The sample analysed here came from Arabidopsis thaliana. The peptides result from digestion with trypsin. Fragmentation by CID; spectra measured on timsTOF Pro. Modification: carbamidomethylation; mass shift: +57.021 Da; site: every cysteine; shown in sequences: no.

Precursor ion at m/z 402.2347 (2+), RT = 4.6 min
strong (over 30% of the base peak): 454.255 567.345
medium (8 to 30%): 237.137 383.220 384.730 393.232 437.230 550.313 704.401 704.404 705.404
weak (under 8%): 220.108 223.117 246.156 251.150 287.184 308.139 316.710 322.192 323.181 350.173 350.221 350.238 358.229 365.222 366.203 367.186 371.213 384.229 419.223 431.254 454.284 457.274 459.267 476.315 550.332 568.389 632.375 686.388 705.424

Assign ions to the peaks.
m/z 246.156: y2 +AR
m/z 383.220: y3 +H
m/z 454.255: y4 +A
m/z 567.345: y5 +L
m/z 704.401: y6 +H
m/z 237.137: b2 +VH
m/z 350.221: b3 +L
m/z 437.230: y4-NH3
m/z 550.313: y5-NH3
m/z 393.232: precursor-H2O^2
m/z 322.192: internal HLA

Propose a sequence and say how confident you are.
  VHLAHAR: 0.99

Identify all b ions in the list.
b2 and b3.

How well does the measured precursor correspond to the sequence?
Theoretical m/z = 402.2354, thus error = -1.7 ppm.